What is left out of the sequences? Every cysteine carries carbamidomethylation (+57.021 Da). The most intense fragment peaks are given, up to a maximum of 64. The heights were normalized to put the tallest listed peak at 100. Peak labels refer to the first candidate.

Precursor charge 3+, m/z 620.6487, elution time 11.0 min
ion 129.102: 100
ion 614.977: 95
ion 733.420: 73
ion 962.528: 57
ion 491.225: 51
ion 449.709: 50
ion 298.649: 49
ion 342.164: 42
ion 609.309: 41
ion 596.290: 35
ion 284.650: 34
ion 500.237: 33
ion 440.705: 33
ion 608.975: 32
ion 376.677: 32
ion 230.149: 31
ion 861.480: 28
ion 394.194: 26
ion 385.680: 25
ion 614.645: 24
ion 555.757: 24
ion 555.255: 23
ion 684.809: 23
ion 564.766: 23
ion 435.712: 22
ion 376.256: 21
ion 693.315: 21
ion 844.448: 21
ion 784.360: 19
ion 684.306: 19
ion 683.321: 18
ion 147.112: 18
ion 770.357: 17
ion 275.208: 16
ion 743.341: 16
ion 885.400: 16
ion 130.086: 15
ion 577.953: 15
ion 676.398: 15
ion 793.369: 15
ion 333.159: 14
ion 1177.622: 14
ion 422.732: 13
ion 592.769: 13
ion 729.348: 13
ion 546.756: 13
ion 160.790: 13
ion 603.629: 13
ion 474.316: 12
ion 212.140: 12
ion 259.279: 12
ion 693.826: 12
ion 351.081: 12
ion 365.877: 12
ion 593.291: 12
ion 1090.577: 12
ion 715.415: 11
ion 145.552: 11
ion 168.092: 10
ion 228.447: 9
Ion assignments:
147.112,y(1) +K
275.208,y(2) +K
376.256,y(3) +T
676.398,y(7)
733.420,y(8) +G
861.480,y(9) +Q
962.528,y(10) +T
1090.577,y(11) +Q
1177.622,y(12) +S
596.290,b(6)
298.649,b(6)++
683.321,b(7) +S
342.164,b(7)++
770.357,b(8) +S
385.680,b(8)++
449.709,b(9)++ +Q
500.237,b(10)++ +T
592.769,b(12)++ +QG
693.315,b(15)++ +GGS
793.369,b(17)++ +VT
129.102,y(1)-H2O
130.086,y(1)-NH3
715.415,y(8)-H2O
844.448,y(9)-NH3
422.732,y(9)-NH3++
333.159,b(7)-H2O++
376.677,b(8)-H2O++
440.705,b(9)-H2O++
491.225,b(10)-H2O++
555.255,b(11)-H2O++
684.306,b(15)-H2O++
784.360,b(17)-H2O++
614.645,prec-H2O+++
614.977,prec-NH3+++
212.140,int(TK-H2O)
230.149,int(TK)
555.757,b(11)-H2O++ iso1
684.809,b(15)-H2O++ iso1
Proposed peptides: {"GRASSHSSQTQGGGSVTKK": 0.99}
Modified residues: none | Molecular formula: C73H126N28O29 | Mass error: -0.2 ppm | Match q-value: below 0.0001 | Source protein: Prelamin-A/C (LMNA, P02545) | Location: 400-418 | Species: Homo sapiens | Residues the ladder does not order: G1-H6, G13-S15

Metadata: Organisms in this study: Homo sapiens and Mus musculus. Protease: trypsin. Spectra from Q Exactive.